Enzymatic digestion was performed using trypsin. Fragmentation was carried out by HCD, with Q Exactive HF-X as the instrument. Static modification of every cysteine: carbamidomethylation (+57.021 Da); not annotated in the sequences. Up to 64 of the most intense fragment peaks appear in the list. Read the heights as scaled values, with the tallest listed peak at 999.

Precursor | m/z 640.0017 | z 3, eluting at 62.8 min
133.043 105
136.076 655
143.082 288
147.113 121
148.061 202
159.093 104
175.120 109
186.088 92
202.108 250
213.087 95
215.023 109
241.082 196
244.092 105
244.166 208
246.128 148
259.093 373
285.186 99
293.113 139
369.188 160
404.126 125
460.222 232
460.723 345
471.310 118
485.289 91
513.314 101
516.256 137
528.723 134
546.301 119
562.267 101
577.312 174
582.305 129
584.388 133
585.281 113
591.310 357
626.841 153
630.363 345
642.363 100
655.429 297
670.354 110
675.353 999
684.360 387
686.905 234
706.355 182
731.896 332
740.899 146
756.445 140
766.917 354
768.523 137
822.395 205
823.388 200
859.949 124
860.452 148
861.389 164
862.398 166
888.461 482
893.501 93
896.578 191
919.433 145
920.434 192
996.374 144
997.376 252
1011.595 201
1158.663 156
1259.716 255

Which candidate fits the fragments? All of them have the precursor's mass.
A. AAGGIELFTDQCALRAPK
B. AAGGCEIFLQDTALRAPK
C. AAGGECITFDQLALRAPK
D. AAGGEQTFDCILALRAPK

The answer is C. Looking at matched b and y ions, we get 9 for A, 12 for B, 16 for C and 10 for D.

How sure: very strong, 99%
Peak identities:
133.043  C(cam) immonium
143.082  b2
147.113  y1
186.088  internal AGG
244.092  internal GGE
244.166  y2
404.126  internal GGEC
471.310  y4
584.388  y5
630.363  y11 2+
655.429  y6
686.905  y12 2+
766.917  y13 2+
768.523  y7
859.949  y15 2+
860.452  y15 2+ 13C
888.461  y16 2+
896.578  y8
1011.595  y9
1158.663  y10
1259.716  y11